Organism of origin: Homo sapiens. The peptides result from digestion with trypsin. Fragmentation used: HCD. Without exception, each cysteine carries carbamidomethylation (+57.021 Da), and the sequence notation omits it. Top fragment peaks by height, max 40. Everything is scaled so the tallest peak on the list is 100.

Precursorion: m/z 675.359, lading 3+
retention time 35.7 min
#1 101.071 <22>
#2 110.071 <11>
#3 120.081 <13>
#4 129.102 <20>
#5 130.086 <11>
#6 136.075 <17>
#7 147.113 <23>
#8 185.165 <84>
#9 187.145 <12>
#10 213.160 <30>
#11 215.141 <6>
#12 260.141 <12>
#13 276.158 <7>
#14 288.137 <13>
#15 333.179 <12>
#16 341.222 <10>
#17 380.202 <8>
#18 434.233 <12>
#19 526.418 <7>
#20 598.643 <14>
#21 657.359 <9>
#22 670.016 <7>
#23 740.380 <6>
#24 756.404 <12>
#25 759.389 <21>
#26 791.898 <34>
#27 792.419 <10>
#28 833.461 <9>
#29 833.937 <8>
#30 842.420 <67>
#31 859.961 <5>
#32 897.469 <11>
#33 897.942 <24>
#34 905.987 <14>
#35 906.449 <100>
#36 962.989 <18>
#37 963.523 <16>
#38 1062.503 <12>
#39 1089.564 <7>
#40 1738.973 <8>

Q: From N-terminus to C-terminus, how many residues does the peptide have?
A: Length: 18 residues.

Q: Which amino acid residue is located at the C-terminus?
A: That is lysine (K).

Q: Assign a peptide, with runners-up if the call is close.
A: VIQTAFQRASYPDITGEK
How sure: 90%

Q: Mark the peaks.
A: immonium Q 101.071, immonium F 120.081, y1-H2O+ 129.102, y1-NH3+ 130.086, immonium Y 136.075, y1+ 147.113, a2+ 185.165, internal IT-CO 187.145, b2+ 213.160, internal IT 215.141, y2+ 276.158, y3+ 333.179, b3+ 341.222, y7++ 380.202, y4+ 434.233, y7+ 759.389, y14++ 791.898, y15++ 842.420, y16-NH3++ 897.942, y16++ 906.449, y17++ 962.989, y10-H2O+ 1062.503

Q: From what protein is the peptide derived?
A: Cholesteryl ester transfer protein (CETP, P11597), residues 47 to 64.

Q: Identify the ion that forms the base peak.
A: Peak at m/z 906.449, assigned y16++: the last 16 residues (QTAFQRASYPDITGEK), charge 2+.

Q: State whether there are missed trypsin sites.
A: Count: 1. Location: after R8.